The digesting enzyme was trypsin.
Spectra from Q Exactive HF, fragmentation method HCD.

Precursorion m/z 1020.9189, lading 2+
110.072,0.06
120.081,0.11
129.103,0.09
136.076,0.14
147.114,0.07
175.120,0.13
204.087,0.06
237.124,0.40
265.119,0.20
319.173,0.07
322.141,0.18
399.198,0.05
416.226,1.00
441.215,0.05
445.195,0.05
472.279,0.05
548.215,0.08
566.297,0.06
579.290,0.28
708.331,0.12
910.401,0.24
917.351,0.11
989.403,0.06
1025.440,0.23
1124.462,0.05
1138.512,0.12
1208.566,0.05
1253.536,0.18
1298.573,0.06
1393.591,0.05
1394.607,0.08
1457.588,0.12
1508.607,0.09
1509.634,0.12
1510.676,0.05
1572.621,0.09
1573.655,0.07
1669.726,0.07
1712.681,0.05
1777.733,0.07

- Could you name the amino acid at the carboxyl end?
  R, arginine.

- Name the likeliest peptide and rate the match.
  TYGFDGM[+15.9949]DLDW[+15.9949]EYPGSR
Confidence: high

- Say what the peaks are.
  immonium F = 120.08 | immonium Y = 136.08 | y1 = 175.12 | a2 = 237.12 | b2 = 265.12 | y3 = 319.17 | b3 = 322.14 | y4-NH3 = 399.20 | y4 = 416.23 | y5 = 579.29 | y6 = 708.33 | y7 = 910.40 | y8 = 1025.44 | y9 = 1138.51 | y10 = 1253.54 | y12 = 1457.59 | y13 = 1572.62

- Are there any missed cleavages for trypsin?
  Zero.